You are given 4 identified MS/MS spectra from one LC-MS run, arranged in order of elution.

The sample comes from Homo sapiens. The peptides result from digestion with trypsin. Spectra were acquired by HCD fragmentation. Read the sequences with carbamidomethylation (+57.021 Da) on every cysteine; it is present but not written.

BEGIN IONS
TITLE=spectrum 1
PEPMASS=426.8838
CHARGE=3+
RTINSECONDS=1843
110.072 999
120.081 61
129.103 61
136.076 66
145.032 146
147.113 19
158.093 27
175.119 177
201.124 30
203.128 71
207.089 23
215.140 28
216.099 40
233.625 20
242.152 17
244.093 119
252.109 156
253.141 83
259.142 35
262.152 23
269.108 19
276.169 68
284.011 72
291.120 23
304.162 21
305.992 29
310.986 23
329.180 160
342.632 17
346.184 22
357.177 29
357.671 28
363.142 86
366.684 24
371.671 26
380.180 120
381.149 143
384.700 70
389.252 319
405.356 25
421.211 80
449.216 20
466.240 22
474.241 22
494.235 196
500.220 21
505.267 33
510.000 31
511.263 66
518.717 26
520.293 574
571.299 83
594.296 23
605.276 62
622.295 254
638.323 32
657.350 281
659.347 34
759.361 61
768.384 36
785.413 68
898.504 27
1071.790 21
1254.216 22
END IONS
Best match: HNEIQHMITR (0.99)
Mods: none | Precursor neutral mass: 1277.630 Da
Annotation: 110.072 immonium H, 520.293 y4, 389.252 y3, 657.350 y5, 622.295 b5, 494.235 b4, 175.119 y1, 329.180 y5 2+, 252.109 b2, 381.149 b3, 380.180 b6 2+, 244.093 int NE, 363.142 b3-H2O, 571.299 y9 2+, 421.211 precursor-NH3 3+, 384.700 y6-NH3 2+, 276.169 y2, 785.413 y6, 605.276 b5-NH3, 759.361 b6, 216.099 int NE-CO, 768.384 y6-NH3, 259.142 y2-NH3, 505.267 y8-H2O 2+, 357.177 int NEI, 215.140 int IT, 158.093 y1-NH3, 898.504 y7, 371.671 b6-NH3 2+, 466.240 a4, 269.108 int HM, 242.152 int IQ

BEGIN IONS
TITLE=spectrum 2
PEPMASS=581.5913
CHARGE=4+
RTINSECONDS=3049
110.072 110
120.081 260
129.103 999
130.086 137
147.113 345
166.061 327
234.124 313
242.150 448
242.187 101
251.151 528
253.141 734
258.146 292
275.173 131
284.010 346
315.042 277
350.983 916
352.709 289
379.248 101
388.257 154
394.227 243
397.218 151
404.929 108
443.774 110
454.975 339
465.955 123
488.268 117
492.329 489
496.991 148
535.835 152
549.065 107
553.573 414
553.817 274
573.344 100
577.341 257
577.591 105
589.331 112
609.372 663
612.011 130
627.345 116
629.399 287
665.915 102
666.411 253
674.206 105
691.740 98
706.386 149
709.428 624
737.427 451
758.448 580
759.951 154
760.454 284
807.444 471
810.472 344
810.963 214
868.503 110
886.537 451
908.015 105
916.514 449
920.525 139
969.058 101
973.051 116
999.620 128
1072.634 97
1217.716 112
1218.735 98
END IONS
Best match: IHKLPDTTSIFALKEIQLQK (0.99)
Mods: none | Precursor neutral mass: 2322.336 Da
Annotation: 129.103 y1-H2O, 609.372 y10 2+, 709.428 y12 2+, 758.448 y6, 251.151 b2, 492.329 b4, 737.427 y19 3+, 886.537 y7, 916.514 y16 2+, 242.150 int IQ, 147.113 y1, 810.472 y14 2+, 258.146 y2-NH3, 352.709 b6 2+, 629.399 y5, 760.454 y13 2+ isotope, 553.817 b10 2+, 120.081 immonium F, 577.341 precursor-NH3 4+, 394.227 b7-H2O 2+, 759.951 y13 2+, 388.257 y3, 535.835 y9 2+, 130.086 y1-NH3, 275.173 y2, 999.620 y8, 488.268 b9-H2O 2+, 973.051 y17 2+, 627.345 b11 2+, 1217.716 y10, 110.072 immonium H, 443.774 y7 2+, 908.015 y16-NH3 2+, 577.591 precursor-NH3 4+ isotope, 665.915 y11 2+, 379.248 b3, 242.187 int KL, 691.740 y18 3+

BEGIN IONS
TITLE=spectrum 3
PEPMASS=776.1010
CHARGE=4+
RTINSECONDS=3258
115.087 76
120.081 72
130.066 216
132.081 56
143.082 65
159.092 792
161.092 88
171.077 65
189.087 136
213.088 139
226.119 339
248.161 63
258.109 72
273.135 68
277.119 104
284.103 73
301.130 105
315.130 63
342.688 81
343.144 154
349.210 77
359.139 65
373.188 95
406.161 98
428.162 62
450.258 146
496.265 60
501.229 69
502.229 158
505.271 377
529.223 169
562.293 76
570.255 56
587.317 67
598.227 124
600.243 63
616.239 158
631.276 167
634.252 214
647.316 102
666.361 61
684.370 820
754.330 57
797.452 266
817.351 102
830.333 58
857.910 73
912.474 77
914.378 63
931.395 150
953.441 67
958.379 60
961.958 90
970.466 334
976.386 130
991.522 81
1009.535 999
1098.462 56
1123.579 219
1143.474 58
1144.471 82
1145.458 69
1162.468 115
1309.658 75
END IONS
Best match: STSGPGM[Oxidation]PMNWPQFEEWNPDLPHTTTK (0.95)
Mods: oxidation on M7 | Precursor neutral mass: 3100.375 Da
Annotation: 1009.535 y9, 684.370 y6, 159.092 immonium W, 505.271 y9 2+, 226.119 int PQ, 970.466 y16 2+, 797.452 y7, 1123.579 y10, 634.252 b7, 529.223 int PMNW, 631.276 int PQFEE, 616.239 b7-H2O, 502.229 int PQFE, 343.144 int PMN, 450.258 y4, 213.088 int PD, 189.087 b2, 976.386 b10, 1162.468 b11, 301.130 int NW, 277.119 int FE, 647.316 y16 3+, 817.351 int PQFEEW, 406.161 int FEE, 373.188 int PQF, 961.958 y16-NH3 2+, 161.092 a2, 342.688 y6 2+, 991.522 y9-H2O, 349.210 y3, 912.474 y8, 562.293 y10 2+, 1309.658 y11, 857.910 y14 2+, 120.081 immonium F, 258.109 b3-H2O, 273.135 int NW-CO, 587.317 y5, 171.077 b2-H2O, 359.139 int GPGM[Oxidation], 248.161 y2, 315.130 b4-H2O, 666.361 y6-H2O, 958.379 b10-H2O, 496.265 y9-H2O 2+, 570.255 b7-CH4SO

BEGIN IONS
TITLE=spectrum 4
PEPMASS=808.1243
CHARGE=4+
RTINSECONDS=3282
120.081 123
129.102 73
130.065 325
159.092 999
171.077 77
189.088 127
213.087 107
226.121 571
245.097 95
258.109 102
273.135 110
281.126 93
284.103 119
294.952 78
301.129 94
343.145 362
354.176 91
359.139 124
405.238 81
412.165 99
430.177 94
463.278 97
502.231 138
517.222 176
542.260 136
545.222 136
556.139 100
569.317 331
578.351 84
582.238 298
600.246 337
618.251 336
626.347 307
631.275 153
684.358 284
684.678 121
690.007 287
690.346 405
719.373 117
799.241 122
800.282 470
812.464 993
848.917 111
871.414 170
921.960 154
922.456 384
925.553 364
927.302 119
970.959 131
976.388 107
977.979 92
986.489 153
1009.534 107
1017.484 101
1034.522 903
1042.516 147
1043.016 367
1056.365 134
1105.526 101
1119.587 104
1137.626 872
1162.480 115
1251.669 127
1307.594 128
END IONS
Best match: STSGPGMPM[Oxidation]NWPQFEEWNPDLPHTTTKK (0.90)
Mods: oxidation on M9 | Precursor neutral mass: 3228.468 Da
Annotation: 159.092 immonium W, 812.464 y7, 1034.522 y17 2+, 1137.626 y10, 226.121 int PQ, 690.346 y17 3+ isotope, 925.553 y8, 343.145 int GPGM, 600.246 b7-H2O, 618.251 b7, 569.317 y10 2+, 626.347 y11 2+, 690.007 y17 3+, 871.414 y21 3+, 921.960 y15 2+, 631.275 int PQFEE, 502.231 int PQFE, 545.222 int PM[Oxidation]NW, 189.088 b2, 1251.669 y11, 359.139 int PM[Oxidation]N, 120.081 immonium F, 719.373 y12 2+, 1162.480 b11, 273.135 int NW-CO, 976.388 b10, 213.087 int PD, 258.109 b3-H2O, 463.278 y8 2+, 245.097 int PM[Oxidation], 301.129 int NW, 578.351 y5, 171.077 b2-H2O, 129.102 y1-H2O